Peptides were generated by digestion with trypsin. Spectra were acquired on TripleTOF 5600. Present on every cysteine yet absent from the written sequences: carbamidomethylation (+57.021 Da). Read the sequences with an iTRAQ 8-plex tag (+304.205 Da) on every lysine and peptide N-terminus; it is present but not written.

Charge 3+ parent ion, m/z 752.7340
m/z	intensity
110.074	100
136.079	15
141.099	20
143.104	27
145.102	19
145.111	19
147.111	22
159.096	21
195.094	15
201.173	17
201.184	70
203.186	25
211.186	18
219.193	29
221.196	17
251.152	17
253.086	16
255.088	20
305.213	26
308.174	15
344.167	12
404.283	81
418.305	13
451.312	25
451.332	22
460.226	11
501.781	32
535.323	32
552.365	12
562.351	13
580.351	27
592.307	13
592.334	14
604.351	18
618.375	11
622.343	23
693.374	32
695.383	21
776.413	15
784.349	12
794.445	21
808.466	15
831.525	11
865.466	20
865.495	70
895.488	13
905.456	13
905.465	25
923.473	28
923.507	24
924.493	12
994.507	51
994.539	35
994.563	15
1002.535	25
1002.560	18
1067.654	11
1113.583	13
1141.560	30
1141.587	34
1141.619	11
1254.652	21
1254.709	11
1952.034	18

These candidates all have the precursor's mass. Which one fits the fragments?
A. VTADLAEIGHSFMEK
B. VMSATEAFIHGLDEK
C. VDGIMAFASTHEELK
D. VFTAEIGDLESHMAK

Option: B; peptide: VMSATEAFIHGLDEK. Compare the matched b and y ions: 3 for A, 15 for B, 2 for C and 2 for D.

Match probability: 99%
Fragment ions: Imm-H (110.074), whole tag (305.213), b1 (404.283), y1 (451.312), y6^2+ (501.781), b2 (535.323), y2-H2O (562.351), y2 (580.351), b3-H2O (604.351), b3 (622.343), b4 (693.374), y3 (695.383), b5-H2O (776.413), b5 (794.445), y4 (808.466), y5 (865.495), b6-H2O (905.465), b6 (923.473), b7 (994.507), y6 (1002.560), a8 (1113.583), b8 (1141.587), b9 (1254.652)